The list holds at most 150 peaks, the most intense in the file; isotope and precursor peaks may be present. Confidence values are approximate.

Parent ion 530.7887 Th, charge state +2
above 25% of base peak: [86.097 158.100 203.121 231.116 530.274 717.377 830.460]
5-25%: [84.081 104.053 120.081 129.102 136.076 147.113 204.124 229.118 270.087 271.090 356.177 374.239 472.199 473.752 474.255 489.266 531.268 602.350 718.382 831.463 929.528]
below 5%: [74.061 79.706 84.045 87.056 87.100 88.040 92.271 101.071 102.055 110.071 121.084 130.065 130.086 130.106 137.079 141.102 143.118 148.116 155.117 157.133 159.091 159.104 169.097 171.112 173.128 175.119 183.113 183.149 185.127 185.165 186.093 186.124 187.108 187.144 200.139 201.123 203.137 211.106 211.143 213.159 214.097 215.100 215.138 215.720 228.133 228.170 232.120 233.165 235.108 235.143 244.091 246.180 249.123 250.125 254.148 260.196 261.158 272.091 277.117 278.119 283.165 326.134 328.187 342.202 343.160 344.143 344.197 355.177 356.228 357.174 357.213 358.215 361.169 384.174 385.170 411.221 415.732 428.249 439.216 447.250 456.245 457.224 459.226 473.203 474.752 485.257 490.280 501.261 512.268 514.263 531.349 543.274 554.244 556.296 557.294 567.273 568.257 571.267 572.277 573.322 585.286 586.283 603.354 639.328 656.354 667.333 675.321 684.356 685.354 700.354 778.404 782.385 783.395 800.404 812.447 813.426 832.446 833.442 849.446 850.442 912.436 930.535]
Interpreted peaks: 147.113 y1 +K, 246.180 y2 +V, 374.239 y3 +Q, 489.266 y4 +D, 602.350 y5 +L, 717.377 y6 +D, 830.460 y7 +I, 415.732 y7²⁺, 929.528 y8 +V, 231.116 b2 +MV, 344.197 b3 +I, 459.226 b4 +D, 129.102 y1-H2O, 130.086 y1-NH3, 228.170 y2-H2O, 356.228 y3-H2O, 357.213 y3-NH3, 700.354 y6-NH3, 812.447 y7-H2O, 813.426 y7-NH3, 203.121 a2, 185.165 int. VI-CO, 200.139 int. QV-CO, 201.123 int. ID-CO, 213.159 int. VI, 228.133 int. QV, 229.118 int. ID, 244.091 int. DQ, 328.187 int. VID, 342.202 int. IDL, 343.160 int. DQV, 344.143 int. DLD, 357.174 int. LDQ, 456.245 int. LDQV, 472.199 int. DLDQ, 84.045 Q-NH3 immonium, 84.081 K-NH3 immonium, 86.097 L/I immonium, 88.040 D immonium, 101.071 Q immonium, 104.053 M immonium, 87.100 L/I immonium iso1, 130.106 y1-H2O iso1, 148.116 y1 iso1, 204.124 a2 iso1, 232.120 b2 iso1, 358.215 y3-NH3 iso1, 473.203 int. DLDQ iso1, 603.354 y5 iso1, 718.382 y6 iso1, 831.463 y7 iso1, 930.535 y8 iso1
Shortlist:
#1 MVIDLDQVK, 0.99
Modified residues: none
Formula: C46H81N11O15S
Mass error: -0.6 ppm
Intensity explained: 63%
Backbone bonds with an ion: 8 of 8
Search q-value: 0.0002
Protein match: Uncharacterized protein (PBR_1817, D8DUR6)
Species: Segatella baroniae
Precursor neutral mass: 1059.563 Da

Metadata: The biological material was derived from Segatella baroniae B14. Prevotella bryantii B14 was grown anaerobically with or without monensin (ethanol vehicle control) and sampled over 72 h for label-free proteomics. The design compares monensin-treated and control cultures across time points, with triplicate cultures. Sample conditions: strain: B14; material: cells; medium: M2-B. The sample was digested using trypsin. For these measurements the instrument was Q Exactive HF and fragmentation was done by HCD.